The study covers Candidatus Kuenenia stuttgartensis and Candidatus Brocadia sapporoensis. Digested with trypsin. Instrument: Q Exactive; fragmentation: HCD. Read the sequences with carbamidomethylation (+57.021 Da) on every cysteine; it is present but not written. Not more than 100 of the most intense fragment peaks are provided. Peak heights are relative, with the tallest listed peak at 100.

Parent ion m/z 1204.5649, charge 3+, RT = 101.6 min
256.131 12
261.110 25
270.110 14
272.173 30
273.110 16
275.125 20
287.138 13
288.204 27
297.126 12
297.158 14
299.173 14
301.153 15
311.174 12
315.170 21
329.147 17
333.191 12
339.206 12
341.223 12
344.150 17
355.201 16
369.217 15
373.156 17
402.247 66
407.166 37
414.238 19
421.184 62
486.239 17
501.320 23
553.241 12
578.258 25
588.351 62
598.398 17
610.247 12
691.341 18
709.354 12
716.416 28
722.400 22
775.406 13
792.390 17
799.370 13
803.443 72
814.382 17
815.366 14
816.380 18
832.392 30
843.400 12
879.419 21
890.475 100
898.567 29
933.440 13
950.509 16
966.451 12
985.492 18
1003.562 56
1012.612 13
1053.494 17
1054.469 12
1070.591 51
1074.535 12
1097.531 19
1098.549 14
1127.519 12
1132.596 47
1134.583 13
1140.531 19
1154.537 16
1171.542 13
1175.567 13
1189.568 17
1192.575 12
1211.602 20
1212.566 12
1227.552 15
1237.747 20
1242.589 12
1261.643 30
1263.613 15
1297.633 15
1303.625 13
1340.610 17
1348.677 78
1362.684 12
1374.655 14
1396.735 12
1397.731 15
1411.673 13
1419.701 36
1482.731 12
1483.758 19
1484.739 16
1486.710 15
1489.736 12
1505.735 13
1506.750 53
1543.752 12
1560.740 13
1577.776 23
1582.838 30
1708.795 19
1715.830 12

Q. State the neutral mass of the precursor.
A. M = (m/z − 1.00728) × 3 = 3610.673 Da.

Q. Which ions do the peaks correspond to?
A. y2 288.204 | y3 402.247 | y4 501.320 | y5 588.351 | y6 716.416 | y7 803.443 | y8 890.475 | y9 1003.562 | y10 1132.596 | y11 1261.643 | y12 1348.677 | y13 1419.701 | y14 1506.750 | y15 1577.776 | b8 832.392 | b9 933.440 | b11 1189.568 | b12 1303.625 | b13 1374.655 | y14-NH3 1489.736 | y15-NH3 1560.740 | b4-H2O 373.156 | b5-H2O 486.239 | b8-H2O 814.382 | b8-NH3 815.366 | b11-H2O 1171.542 | internal NVT-H2O 297.158 | internal SVN 301.153 | internal NVT 315.170 | internal DNV 329.147 | internal SVNL 414.238

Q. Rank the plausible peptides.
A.
1. AMTSIDNVTQQNAANAEQM(ox)ASASEELSSQSVNLR (prob. 0.99)

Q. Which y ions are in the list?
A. y2, y3, y4, y5, y6, y7, y8, y9, y10, y11, y12, y13, y14 and y15.

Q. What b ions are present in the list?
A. b8, b9, b11, b12 and b13.

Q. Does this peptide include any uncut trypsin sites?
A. None present.

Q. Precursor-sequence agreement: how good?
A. Calculation gives m/z 1204.5565, hence an error of +7.0 ppm.